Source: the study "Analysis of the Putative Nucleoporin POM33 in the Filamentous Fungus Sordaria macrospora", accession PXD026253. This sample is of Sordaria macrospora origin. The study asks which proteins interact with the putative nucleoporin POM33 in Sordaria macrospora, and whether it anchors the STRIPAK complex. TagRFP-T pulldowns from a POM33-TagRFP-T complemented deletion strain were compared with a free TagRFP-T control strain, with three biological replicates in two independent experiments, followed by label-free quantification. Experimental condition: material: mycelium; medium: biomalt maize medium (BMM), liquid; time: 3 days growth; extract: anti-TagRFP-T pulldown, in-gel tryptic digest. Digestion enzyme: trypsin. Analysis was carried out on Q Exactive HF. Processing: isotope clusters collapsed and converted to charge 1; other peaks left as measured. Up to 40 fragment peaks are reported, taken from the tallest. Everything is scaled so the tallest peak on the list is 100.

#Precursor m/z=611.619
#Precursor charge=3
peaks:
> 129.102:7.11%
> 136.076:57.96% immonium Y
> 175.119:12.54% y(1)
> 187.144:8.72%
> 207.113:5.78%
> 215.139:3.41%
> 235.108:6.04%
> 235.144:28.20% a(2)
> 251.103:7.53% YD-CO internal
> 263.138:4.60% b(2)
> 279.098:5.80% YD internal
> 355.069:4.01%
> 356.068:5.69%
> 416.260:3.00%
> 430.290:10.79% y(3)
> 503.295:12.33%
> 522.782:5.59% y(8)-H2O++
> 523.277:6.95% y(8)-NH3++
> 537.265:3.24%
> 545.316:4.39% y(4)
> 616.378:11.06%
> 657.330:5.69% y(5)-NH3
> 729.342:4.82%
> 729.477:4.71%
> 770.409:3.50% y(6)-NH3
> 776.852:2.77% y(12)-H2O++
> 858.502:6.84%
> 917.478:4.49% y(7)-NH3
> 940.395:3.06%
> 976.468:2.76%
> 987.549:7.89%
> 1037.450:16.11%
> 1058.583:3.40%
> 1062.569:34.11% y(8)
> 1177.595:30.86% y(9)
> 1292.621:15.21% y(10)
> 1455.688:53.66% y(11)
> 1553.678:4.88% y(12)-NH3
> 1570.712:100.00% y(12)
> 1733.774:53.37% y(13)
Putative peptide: VYDYDDQFIEDVRR
P(correct): 0.99
PTMs: none
Matched intensity: 79%
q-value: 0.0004
Protein's organism: Sordaria macrospora
Order taken from the database: Q7-E10, V12-R13